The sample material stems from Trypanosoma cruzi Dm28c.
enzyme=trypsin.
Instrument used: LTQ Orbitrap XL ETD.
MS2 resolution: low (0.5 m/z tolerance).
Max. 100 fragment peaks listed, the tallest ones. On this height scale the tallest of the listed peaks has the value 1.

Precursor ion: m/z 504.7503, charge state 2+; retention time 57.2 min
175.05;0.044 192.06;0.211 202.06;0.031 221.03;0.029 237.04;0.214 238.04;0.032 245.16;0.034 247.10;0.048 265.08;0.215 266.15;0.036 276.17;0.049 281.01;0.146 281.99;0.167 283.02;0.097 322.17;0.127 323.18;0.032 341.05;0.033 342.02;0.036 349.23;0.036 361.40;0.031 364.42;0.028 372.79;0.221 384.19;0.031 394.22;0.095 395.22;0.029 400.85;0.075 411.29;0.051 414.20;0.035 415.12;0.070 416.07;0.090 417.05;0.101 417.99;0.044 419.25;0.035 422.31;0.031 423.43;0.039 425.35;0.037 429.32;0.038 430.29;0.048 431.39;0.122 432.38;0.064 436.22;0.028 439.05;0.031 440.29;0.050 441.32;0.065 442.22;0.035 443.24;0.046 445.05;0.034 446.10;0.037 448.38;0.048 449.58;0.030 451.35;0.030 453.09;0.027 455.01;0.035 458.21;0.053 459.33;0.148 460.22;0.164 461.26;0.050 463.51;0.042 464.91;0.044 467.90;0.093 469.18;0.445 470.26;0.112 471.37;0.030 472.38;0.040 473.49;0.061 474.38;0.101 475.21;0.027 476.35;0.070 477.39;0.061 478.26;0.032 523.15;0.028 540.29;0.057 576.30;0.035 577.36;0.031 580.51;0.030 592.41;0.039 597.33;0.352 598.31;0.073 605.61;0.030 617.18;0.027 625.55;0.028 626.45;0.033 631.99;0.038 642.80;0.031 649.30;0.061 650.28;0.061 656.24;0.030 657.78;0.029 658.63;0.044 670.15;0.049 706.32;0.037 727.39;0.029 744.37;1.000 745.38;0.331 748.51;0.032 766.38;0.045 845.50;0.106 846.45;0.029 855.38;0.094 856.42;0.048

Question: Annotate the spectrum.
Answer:
| m/z | ion |
|---|---|
| 175.05 | y(1) +R |
| 322.17 | y(2) +F |
| 469.18 | y(3) +F |
| 597.33 | y(4) +Q |
| 744.37 | y(5) +F |
| 372.79 | y(5)^2 |
| 845.50 | y(6) +T |
| 265.08 | b(2) +YT |
| 540.29 | b(4) +FQ |
| 247.10 | b(2)-H2O |
| 394.22 | b(3)-H2O |
| 237.04 | a(2) |
| 384.19 | a(3) |
| 395.22 | b(3)-H2O+i |
| 470.26 | y(3)+i |
| 598.31 | y(4)+i |
| 745.38 | y(5)+i |
| 846.45 | y(6)+i |

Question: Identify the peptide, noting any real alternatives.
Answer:
1. YTFQFFR [0.99]

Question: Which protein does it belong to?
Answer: Calpain-like cysteine peptidase (TCDM_09597, V5BE45), residues 75 to 81.